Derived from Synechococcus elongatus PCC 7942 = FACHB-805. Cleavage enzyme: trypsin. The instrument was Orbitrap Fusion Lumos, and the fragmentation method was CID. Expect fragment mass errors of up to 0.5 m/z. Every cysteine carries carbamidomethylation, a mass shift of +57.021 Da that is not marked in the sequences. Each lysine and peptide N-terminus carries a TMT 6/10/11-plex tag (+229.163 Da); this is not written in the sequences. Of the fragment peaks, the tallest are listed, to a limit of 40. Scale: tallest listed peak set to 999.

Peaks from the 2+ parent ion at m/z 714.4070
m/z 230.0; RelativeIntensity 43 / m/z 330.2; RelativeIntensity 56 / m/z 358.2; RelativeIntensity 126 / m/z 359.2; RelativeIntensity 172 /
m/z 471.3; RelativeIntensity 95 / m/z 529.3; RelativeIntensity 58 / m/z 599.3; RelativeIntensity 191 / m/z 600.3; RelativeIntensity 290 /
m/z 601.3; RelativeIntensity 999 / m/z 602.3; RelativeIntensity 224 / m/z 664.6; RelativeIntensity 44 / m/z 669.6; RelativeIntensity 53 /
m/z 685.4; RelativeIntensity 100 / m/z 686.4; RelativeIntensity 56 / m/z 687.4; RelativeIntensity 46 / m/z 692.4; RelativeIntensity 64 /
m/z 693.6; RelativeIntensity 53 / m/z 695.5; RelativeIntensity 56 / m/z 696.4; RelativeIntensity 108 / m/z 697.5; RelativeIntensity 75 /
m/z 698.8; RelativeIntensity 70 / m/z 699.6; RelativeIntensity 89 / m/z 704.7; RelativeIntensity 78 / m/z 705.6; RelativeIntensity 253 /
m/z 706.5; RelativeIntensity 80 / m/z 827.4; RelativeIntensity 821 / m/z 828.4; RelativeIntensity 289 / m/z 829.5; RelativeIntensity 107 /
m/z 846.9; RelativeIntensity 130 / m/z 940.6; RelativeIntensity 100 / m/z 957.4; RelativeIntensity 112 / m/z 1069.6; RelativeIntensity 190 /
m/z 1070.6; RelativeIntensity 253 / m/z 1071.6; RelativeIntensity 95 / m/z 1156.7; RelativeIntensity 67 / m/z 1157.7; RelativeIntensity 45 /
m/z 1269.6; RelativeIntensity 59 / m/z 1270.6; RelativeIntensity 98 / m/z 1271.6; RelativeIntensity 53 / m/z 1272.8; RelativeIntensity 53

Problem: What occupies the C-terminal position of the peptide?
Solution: R, arginine.

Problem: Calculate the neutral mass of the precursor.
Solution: 1426.799 Da; that is (m/z − 1.00728) times 2.

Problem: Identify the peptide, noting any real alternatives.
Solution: QIQLDLESPR
Estimated confidence: 99%

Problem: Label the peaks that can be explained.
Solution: 359.2 [y3 +SPR]; 601.3 [y5 +LE]; 829.5 [y7 +LD]; 957.4 [y8 +Q]; 1070.6 [y9 +I]; 358.2 [b1 +Q]; 471.3 [b2 +I]; 599.3 [b3 +Q]; 827.4 [b5 +LD]; 940.6 [b6 +L]; 1069.6 [b7 +E]; 1156.7 [b8 +S]; 695.5 [b4-NH3]; 330.2 [a1]; 705.6 [precursor-H2O^2]; 602.3 [y5 M+1]; 828.4 [b5 M+1]; 1071.6 [y9 M+1]; 1157.7 [b8 M+1]